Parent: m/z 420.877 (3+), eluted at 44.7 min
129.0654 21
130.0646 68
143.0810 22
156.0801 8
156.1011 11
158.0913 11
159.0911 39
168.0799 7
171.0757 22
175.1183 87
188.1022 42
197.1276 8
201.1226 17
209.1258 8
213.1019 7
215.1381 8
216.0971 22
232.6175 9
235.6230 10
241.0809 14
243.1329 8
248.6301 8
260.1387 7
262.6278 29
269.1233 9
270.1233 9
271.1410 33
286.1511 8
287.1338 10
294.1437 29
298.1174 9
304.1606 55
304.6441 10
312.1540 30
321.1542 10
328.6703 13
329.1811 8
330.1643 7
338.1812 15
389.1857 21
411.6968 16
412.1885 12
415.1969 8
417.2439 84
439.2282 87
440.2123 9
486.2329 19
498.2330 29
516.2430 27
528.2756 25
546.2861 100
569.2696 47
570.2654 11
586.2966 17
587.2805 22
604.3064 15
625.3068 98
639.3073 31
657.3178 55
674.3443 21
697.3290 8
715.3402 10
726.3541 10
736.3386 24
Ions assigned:
y1	175.1183
y2	304.1606
y3	417.2439
y3(2+)	209.1258
y4	546.2861
y5	674.3443
b2	330.1643
b3	516.2430
b4	587.2805
b4(2+)	294.1437
b5	715.3402
y1-NH3	158.0913
y2-H2O	286.1511
y2-NH3	287.1338
y4-H2O	528.2756
y5-NH3	657.3178
y5-H2O(2+)	328.6703
b2-H2O	312.1540
b3-H2O	498.2330
b4-H2O	569.2696
b5-H2O	697.3290
precursor-NH3(3+)	415.1969
internal-EL-CO	215.1381
internal-EL	243.1329
internal-K[Lactyl]WAQ	586.2966
immonium W	159.0911
Suggested sequence: EK[Lactyl]WAQELER
Match confidence: more likely than not

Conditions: Species: Nitrososphaera viennensis EN76. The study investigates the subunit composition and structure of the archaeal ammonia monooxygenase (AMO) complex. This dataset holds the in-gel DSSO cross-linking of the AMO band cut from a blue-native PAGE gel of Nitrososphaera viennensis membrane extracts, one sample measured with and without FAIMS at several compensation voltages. Sample conditions: strain: EN76; material: membrane protein complex (ammonia monooxygenase band); treatment: DSSO cross-linking; medium: freshwater medium with ammonium chloride and pyruvate, continuous culture; extract: DDM membrane extract, BN-PAGE band 7. The protease here was trypsin. Precursors were fragmented using HCD; instrument: Q Exactive HF.